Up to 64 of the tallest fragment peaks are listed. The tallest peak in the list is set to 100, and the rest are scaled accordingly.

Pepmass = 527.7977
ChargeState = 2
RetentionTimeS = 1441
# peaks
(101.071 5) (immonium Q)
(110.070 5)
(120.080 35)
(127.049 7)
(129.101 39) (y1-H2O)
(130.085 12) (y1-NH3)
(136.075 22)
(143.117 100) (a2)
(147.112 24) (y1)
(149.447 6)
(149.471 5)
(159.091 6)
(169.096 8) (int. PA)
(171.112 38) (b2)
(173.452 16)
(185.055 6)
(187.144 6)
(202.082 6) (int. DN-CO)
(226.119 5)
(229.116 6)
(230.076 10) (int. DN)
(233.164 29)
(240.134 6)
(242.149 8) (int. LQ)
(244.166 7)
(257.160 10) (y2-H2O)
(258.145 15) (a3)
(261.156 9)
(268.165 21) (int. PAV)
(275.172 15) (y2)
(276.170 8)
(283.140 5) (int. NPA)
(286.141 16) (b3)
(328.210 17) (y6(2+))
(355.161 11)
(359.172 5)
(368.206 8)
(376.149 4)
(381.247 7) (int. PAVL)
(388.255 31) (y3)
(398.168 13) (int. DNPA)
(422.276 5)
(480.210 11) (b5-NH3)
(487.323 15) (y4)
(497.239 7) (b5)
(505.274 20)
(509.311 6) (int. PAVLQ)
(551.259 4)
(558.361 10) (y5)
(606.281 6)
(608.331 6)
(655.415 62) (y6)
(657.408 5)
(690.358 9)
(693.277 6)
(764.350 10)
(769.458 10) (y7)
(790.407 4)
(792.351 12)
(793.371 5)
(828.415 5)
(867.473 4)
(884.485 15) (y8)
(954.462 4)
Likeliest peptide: GLDNPAVLQK (99%)
Modifications: none; Error: -1.0 ppm; Share of listed intensity explained: 63%; Observed mass: 1053.581 Da

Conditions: The specimen is from Fusobacterium nucleatum subsp. nucleatum ATCC 23726. Experimental condition: strain: ATCC 23726. The peptides come from proteins digested with trypsin. These are HCD spectra acquired on Orbitrap Fusion.